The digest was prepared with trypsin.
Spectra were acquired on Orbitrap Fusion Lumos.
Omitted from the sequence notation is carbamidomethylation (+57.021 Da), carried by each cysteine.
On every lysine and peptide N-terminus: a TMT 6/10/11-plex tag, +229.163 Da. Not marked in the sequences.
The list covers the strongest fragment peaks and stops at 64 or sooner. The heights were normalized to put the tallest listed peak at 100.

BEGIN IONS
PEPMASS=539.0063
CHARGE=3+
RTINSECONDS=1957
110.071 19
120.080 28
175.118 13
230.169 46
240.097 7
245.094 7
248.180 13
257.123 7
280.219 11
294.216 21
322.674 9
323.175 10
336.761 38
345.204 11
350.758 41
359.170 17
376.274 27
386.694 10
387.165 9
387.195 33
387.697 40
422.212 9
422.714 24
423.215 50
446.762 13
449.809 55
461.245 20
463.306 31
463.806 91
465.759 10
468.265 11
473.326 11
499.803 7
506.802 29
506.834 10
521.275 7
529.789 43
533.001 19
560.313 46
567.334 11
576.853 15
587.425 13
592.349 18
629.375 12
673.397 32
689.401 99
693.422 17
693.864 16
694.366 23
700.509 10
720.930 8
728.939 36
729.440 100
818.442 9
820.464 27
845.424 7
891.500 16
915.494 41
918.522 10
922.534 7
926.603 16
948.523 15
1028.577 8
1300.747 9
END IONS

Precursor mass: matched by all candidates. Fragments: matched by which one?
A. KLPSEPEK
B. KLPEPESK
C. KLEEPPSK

Answer: B (KLPEPESK). The number of matched b and y ions is 8 for A, 15 for B and 9 for C.

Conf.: 99%
Fragment ions: y1 at 376.274, y2 at 463.306, y3 at 592.349, y4 at 689.401, y4^2+ at 345.204, y5 at 818.442, y6 at 915.494, y7 at 1028.577, b1 at 587.425, b1^2+ at 294.216, b2 at 700.509, b2^2+ at 350.758, b4 at 926.603, b4^2+ at 463.806, b6^2+ at 576.853, p-H2O^3+ at 533.001, whole tag at 230.169